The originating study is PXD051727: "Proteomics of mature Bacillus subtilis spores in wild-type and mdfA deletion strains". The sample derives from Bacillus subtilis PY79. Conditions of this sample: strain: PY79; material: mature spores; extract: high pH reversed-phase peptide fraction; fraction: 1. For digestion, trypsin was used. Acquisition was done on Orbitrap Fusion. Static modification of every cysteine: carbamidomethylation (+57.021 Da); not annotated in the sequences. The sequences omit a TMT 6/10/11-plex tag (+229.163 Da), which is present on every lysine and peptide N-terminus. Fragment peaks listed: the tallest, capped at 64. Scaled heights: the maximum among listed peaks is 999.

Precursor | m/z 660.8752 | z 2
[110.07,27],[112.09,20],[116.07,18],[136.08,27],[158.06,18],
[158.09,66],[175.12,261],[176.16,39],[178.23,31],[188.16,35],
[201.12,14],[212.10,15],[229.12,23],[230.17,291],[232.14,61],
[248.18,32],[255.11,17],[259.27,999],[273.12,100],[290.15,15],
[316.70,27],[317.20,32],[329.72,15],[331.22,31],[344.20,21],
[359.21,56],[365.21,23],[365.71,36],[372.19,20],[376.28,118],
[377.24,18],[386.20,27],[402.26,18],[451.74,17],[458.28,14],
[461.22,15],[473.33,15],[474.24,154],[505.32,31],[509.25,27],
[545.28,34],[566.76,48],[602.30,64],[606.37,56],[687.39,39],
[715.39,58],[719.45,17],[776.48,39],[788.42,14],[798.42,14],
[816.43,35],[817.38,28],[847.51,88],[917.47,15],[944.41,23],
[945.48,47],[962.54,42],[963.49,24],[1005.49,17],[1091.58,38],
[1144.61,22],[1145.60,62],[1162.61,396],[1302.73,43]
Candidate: EDAGLTEK - firm
Matched intensity: 30%
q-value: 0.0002
Source protein: Uncharacterized protein YyaL (yyaL, P37512)
Location: 381-388
Taxon: Bacillus subtilis
Observed mass: 1319.736 Da
What each peak is:
[110.07,27] = ?,[112.09,20] = ?,[116.07,18] = ?,[136.08,27] = ?,[158.06,18] = ?,
[158.09,66] = ?,[175.12,261] = ?,[176.16,39] = ?,[178.23,31] = ?,[188.16,35] = ?,
[201.12,14] = ?,[212.10,15] = ?,[229.12,23] = ?,[230.17,291] = whole tag,[232.14,61] = ?,
[248.18,32] = ?,[255.11,17] = ?,[259.27,999] = ?,[273.12,100] = ?,[290.15,15] = ?,
[316.70,27] = ?,[317.20,32] = ?,[329.72,15] = ?,[331.22,31] = a(1),[344.20,21] = ?,
[359.21,56] = b(1),[365.21,23] = ?,[365.71,36] = ?,[372.19,20] = ?,[376.28,118] = y(1),
[377.24,18] = ?,[386.20,27] = ?,[402.26,18] = ?,[451.74,17] = ?,[458.28,14] = ?,
[461.22,15] = ?,[473.33,15] = ?,[474.24,154] = b(2),[505.32,31] = y(2),[509.25,27] = ?,
[545.28,34] = b(3),[566.76,48] = ?,[602.30,64] = b(4),[606.37,56] = y(3),[687.39,39] = a(5),
[715.39,58] = b(5),[719.45,17] = y(4),[776.48,39] = y(5),[788.42,14] = ?,[798.42,14] = b(6)-H2O,
[816.43,35] = b(6),[817.38,28] = ?,[847.51,88] = y(6),[917.47,15] = ?,[944.41,23] = ?,
[945.48,47] = b(7),[962.54,42] = y(7),[963.49,24] = ?,[1005.49,17] = ?,[1091.58,38] = ?,
[1144.61,22] = ?,[1145.60,62] = ?,[1162.61,396] = ?,[1302.73,43] = ?